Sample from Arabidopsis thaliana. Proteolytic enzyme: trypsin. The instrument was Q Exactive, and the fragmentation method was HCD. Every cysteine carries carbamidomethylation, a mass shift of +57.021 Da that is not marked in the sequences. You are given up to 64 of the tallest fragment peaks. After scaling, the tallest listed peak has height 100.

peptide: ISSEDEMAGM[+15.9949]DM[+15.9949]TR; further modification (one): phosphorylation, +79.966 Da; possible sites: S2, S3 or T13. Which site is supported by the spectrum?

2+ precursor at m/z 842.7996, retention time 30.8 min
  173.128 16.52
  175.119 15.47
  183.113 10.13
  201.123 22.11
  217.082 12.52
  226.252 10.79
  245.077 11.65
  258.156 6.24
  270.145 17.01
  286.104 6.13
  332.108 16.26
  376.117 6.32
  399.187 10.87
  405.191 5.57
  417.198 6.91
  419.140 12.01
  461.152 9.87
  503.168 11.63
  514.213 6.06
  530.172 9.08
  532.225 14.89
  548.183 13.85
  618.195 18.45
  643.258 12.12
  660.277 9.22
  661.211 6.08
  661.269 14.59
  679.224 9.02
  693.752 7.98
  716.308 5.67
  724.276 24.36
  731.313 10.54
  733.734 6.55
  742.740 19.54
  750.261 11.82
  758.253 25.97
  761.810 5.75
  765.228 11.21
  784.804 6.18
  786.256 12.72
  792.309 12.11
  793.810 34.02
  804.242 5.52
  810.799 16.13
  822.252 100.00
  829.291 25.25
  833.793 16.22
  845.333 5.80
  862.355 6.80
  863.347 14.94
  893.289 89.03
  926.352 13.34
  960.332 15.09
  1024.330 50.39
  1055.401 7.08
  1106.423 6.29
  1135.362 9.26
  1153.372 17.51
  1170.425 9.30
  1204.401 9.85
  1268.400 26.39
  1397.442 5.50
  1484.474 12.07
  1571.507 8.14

The answer is T13, corresponding to ISSEDEMAGM[+15.9949]DM[+15.9949]T[+79.9663]R. Judged by y6 at 822.252, y7 at 893.289 and y8 at 1024.330, the fit is to T13 and not to S3. What is seen for y6 at 822.252, y7 at 893.289 and y8 at 1024.330 fits T13 and does not fit S2.

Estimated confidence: 0.99
Peak assignments: {"173.128": "a2", "175.119": "y1", "183.113": "b2-18", "201.123": "b2", "217.082": "int. SE", "245.077": "int. ED", "258.156": "y2-98", "270.145": "b3-18", "332.108": "int. SED", "376.117": "int. DEM", "399.187": "b4-18", "405.191": "y3-98", "417.198": "b4", "419.140": "int. SSED", "461.152": "int. SEDE", "503.168": "y3", "514.213": "b5-18", "532.225": "b5", "618.195": "y4", "643.258": "b6-18", "661.269": "b6", "693.752": "y12-98^2+", "724.276": "y6-98", "733.734": "y12-18^2+", "742.740": "y12^2+", "758.253": "y6-64", "765.228": "y5", "786.256": "y13^2+", "792.309": "b7", "793.810": "prec-98^2+", "804.242": "y6-18", "810.799": "prec-64^2+", "822.252": "y6", "829.291": "y7-64", "833.793": "prec-18^2+", "845.333": "b8-18", "863.347": "b8", "893.289": "y7", "926.352": "y8-98", "960.332": "y8-64", "1024.330": "y8", "1055.401": "y9-98", "1135.362": "y9-18", "1153.372": "y9", "1170.425": "y10-98", "1204.401": "y10-64", "1268.400": "y10", "1397.442": "y11", "1484.474": "y12", "1571.507": "y13"}